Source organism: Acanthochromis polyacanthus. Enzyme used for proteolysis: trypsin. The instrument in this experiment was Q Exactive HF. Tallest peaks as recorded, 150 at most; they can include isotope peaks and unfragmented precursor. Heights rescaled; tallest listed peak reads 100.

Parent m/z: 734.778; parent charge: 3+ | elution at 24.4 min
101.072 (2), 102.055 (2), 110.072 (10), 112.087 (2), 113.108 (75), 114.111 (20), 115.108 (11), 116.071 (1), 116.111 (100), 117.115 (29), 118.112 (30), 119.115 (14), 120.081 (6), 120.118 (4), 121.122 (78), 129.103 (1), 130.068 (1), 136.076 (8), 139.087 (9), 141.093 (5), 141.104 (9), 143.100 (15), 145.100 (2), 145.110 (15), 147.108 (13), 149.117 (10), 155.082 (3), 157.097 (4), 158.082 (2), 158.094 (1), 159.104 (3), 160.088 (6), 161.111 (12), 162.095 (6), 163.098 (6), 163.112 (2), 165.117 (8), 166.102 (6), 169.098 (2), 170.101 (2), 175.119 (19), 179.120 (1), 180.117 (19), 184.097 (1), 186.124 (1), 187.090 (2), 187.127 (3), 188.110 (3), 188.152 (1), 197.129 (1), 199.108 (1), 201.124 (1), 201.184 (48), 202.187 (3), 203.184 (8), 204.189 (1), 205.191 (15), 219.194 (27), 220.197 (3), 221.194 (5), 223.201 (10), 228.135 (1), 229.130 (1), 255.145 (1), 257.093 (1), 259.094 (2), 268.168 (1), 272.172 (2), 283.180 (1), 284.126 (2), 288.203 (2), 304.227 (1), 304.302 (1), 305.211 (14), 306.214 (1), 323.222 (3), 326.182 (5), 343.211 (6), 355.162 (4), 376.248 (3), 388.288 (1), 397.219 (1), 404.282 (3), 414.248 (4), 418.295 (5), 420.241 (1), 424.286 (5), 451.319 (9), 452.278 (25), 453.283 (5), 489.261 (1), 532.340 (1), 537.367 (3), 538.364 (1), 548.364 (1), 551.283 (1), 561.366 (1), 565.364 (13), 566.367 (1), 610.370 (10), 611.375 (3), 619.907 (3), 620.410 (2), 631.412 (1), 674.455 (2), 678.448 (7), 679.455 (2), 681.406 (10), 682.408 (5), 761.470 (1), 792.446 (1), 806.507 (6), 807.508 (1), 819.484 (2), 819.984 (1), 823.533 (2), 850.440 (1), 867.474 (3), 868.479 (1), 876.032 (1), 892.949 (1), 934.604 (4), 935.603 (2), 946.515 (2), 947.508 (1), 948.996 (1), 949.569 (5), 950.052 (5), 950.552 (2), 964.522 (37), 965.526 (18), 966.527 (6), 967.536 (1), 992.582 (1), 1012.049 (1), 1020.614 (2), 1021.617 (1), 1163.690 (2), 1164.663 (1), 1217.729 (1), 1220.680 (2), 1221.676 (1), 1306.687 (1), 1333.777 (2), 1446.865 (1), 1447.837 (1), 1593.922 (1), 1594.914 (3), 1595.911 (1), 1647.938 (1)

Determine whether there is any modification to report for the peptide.
Reportable modification: yes; an iTRAQ 8-plex tag on the N-terminus and an iTRAQ 8-plex tag on K6.

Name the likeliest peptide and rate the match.
1. (itraq8)-FILGAK(itraq8)PGEAPVAPAR: very high, 99%

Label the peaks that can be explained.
{"175.119": "y1", "343.211": "y3", "414.248": "y4", "610.370": "y6", "681.406": "y7", "867.474": "y9", "964.522": "y10", "819.484": "y14^2+", "876.032": "y15^2+", "452.278": "b1", "565.364": "b2", "678.448": "b3", "806.507": "b5", "619.907": "b6^2+", "761.470": "b9^2+", "158.094": "y1-17", "229.130": "y2-17", "326.182": "y3-17", "397.219": "y4-17", "792.446": "y8-18", "850.440": "y9-17", "946.515": "y10-18", "424.286": "a1", "537.367": "a2", "268.168": "internal APV", "284.126": "internal PGE", "355.162": "internal PGEA", "551.283": "internal PGEAPV", "561.366": "internal GAK(itraq8)", "674.455": "internal LGAK(itraq8)", "102.055": "immonium E", "112.087": "immonium R-17", "305.211": "intact tag", "113.108": "reporter ion", "114.111": "reporter ion", "115.108": "reporter ion", "116.111": "reporter ion", "117.115": "reporter ion", "118.112": "reporter ion", "119.115": "reporter ion", "120.118": "reporter ion", "121.122": "reporter ion", "306.214": "intact tag isotope", "453.283": "b1 isotope", "566.367": "b2 isotope", "611.375": "y6 isotope", "620.410": "b6^2+ isotope", "679.455": "b3 isotope", "682.408": "y7 isotope", "807.508": "b5 isotope", "819.984": "y14^2+ isotope", "868.479": "y9 isotope", "965.526": "y10 isotope", "966.527": "y10 2nd isotope", "967.536": "y10 3rd isotope"}

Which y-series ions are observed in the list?
y1, y3, y4, y6, y7, y9, y10, y14 and y15.

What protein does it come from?
Transporter (A0A3Q1GJF6), residues 673 to 688.